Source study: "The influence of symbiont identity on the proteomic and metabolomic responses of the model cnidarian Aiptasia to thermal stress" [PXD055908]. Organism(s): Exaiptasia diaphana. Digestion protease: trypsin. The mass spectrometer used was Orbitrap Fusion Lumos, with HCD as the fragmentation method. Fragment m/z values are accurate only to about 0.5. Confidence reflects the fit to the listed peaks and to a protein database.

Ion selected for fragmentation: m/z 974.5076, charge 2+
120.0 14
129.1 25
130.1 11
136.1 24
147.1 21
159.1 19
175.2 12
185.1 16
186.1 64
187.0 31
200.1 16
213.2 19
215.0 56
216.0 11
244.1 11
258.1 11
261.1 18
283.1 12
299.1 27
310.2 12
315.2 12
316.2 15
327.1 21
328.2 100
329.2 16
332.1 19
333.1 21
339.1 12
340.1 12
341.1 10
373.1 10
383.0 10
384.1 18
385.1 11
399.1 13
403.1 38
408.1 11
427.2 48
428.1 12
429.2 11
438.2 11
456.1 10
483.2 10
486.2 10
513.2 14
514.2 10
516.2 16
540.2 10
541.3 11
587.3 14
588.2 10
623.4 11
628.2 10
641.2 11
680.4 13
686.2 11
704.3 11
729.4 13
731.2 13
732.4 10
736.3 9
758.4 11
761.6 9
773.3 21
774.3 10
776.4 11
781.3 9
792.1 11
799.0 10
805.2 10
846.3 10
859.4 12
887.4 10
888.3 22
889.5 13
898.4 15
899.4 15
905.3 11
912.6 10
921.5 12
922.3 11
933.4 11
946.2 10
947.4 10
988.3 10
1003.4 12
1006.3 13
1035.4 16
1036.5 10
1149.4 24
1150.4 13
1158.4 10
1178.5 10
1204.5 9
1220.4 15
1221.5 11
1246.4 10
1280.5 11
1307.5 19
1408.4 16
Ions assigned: 147.1 -> y1 +K | 261.1 -> y2 +N | 332.1 -> y3 +A | 403.1 -> y4 +A | 516.2 -> y5 +I | 587.3 -> y6 +A | 773.3 -> y7 +E[Carbamidomethyl] | 888.3 -> y8 +D | 1035.4 -> y9 +F | 1149.4 -> y10 +N | 1220.4 -> y11 +A | 1307.5 -> y12 +S | 1408.4 -> y13 +T | 215.0 -> b2 +DV | 328.2 -> b3 +L | 427.2 -> b4 +V | 540.2 -> b5 +L | 641.2 -> b6 +T | 129.1 -> y1-H2O | 244.1 -> y2-NH3 | 310.2 -> b3-H2O | 781.3 -> b8-H2O | 1158.4 -> b11-NH3 | 399.1 -> a4 | 120.0 -> F immonium | 428.1 -> b4 M+1 | 774.3 -> y7 M+1 | 889.5 -> y8 M+1 | 1036.5 -> y9 M+1 | 1150.4 -> y10 M+1 | 1221.5 -> y11 M+1
ID: DVLVLTSANFDE[Carbamidomethyl]AIAANK
P(correct): 0.85
Competing matches: DVLVLTSANFD[Carbamidomethyl]EAIAANK (0.05)
Mods: carbamidomethylation on E12
Formula: C85H138N22O30
Explained intensity: 41%
Cleavages seen: 16 of 17
From protein: Protein disulfide-isomerase (A0A913X8F3)
Measured neutral mass: 1947.001 Da
Stretches of unproven order: D1-V2